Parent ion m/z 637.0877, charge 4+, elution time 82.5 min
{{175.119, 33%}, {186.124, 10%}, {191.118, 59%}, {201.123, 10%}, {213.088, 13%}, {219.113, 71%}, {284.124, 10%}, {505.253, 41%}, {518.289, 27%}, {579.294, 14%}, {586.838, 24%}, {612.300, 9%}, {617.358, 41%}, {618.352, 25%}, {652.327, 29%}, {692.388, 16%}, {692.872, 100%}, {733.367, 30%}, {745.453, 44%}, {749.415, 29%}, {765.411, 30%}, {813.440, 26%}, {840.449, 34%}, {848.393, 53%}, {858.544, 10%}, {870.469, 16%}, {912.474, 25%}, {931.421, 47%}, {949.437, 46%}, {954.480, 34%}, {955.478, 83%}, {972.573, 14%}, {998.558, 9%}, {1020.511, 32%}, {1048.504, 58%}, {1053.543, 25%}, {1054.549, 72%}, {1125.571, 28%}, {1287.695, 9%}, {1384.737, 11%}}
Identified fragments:
y_1	175.12
y_4	518.29
y_5	617.36
y_6	745.45
y_7	858.54
y_8	972.57
y_10++	586.84
y_11	1287.70
y_12	1384.74
y_12++	692.87
y_13++	749.42
b_4	505.25
b_6	733.37
b_7	848.39
b_8	949.44
b_9	1048.50
y_17-H2O++	955.48
b_8-H2O	931.42
a_9	1020.51
internal-TV	201.12
internal-PD	213.09
internal-PDA	284.12
Best match: RYANLDDTVIPDAENLKVTLER
Probability: 99%
Close rivals: -
Backbone bonds with an ion: 14 of 21; From protein: 2,3-bisphosphoglycerate-dependent phosphoglycerate mutase (gpmA, P59161); Residues: 137-158; Measured neutral mass: 2544.322 Da; Residues whose order the peaks leave open: R1-N4, L5-D6, A13-E14, T19-E21

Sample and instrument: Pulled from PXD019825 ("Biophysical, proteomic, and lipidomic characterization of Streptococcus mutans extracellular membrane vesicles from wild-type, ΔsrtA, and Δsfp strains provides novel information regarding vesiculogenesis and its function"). The sample was obtained from Streptococcus mutans serotype C. Recorded for this sample: material: cytoplasmic membrane; medium: Terleckyj defined medium; genotype: sfp deletion. Proteins were digested with trypsin. The mass spectrometer was Q Exactive HF.